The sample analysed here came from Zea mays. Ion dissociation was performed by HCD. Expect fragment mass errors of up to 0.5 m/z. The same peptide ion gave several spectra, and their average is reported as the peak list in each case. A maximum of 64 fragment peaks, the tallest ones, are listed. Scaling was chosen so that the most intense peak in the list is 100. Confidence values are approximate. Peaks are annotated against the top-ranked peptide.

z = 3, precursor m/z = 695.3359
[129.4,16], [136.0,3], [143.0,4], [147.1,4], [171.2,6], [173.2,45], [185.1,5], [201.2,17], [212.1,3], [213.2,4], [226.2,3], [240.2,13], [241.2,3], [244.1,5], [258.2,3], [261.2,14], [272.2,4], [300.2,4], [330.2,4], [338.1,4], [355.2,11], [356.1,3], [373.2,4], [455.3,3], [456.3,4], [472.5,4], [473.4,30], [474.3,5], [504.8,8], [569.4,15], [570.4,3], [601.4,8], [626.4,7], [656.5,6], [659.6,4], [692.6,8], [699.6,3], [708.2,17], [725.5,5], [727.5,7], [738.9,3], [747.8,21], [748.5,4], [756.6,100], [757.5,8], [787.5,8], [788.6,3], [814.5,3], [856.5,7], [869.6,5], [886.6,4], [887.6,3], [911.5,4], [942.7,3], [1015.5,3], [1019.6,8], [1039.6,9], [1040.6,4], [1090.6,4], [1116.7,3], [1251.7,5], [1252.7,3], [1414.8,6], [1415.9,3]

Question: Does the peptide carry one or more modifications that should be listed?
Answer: No, none.

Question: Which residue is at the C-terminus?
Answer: It is lysine (K).

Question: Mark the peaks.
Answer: {"y1": 147.1, "a2": 173.2, "b2": 201.2, "y2": 261.2, "b3": 330.2, "y4-H2O": 455.3, "y4-NH3": 456.3, "y4": 473.4, "y4 M+1": 474.3, "y13 3+": 504.8, "y5": 601.4, "y11 2+": 659.6, "y12 2+": 708.2, "y13-H2O 2+": 747.8, "y13 2+": 756.6, "y6": 787.5, "y6 M+1": 788.6, "y7": 886.6, "y7 M+1": 887.6, "y16 2+": 942.7, "y8": 1015.5, "y9": 1116.7, "y12": 1414.8, "y12 M+1": 1415.9}

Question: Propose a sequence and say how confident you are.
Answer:
1. TVEQDPPSNTEVWKPDNK (prob. 0.99)

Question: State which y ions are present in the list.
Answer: y1, y2, y4, y5, y6, y7, y8, y9, y11, y12, y13 and y16.

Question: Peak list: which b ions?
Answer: b2 and b3.